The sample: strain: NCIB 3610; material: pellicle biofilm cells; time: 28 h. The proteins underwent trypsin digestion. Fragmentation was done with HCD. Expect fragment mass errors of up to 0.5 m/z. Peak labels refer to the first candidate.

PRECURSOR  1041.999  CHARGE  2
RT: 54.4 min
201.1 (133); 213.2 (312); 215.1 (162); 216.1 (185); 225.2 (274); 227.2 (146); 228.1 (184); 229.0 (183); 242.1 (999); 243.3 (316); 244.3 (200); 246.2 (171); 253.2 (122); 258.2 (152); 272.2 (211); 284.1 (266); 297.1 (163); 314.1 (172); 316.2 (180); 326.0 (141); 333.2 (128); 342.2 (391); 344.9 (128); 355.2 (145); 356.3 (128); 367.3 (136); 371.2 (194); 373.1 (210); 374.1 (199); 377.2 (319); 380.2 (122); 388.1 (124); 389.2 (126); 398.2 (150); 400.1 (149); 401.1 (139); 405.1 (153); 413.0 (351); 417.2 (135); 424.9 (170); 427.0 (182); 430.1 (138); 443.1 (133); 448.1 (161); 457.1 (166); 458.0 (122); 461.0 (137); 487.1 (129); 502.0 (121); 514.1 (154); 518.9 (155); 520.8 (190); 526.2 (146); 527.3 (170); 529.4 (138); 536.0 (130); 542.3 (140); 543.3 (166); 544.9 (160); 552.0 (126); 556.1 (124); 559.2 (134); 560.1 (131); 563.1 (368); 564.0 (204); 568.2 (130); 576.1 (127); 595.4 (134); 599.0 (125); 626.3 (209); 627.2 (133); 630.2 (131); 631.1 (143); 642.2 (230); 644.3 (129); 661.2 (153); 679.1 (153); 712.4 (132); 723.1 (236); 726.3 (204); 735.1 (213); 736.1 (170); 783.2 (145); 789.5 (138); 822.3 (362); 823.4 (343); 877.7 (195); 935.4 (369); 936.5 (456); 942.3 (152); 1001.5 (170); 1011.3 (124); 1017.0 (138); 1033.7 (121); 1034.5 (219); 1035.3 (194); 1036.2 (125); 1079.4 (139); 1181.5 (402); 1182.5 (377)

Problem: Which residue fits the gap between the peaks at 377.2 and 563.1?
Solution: Taking the difference yields 185.9, in agreement with tryptophan (W), residue mass 186.1.

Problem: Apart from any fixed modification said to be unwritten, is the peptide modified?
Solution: The answer is no.

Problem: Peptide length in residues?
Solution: It contains 19 residues.

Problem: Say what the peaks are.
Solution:
377.2	y3 +TEK
563.1	y4 +W
822.3	y7 +SGD
935.4	y8 +L
1034.5	y9 +V
1181.5	y10 +F
242.1	b2 +LQ
373.1	b3 +M
487.1	b4 +N
355.2	b3-H2O
661.2	a6 or y5-NH3
1182.5	y10 13C

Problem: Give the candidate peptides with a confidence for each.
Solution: LQMNSDAAAFVLSGDWTEK (confident, 99%)

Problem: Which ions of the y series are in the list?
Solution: y3, y4, y7, y8, y9 and y10.

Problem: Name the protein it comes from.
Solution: Plipastatin synthase subunit A (ppsA, P39845), residues 2312 to 2330.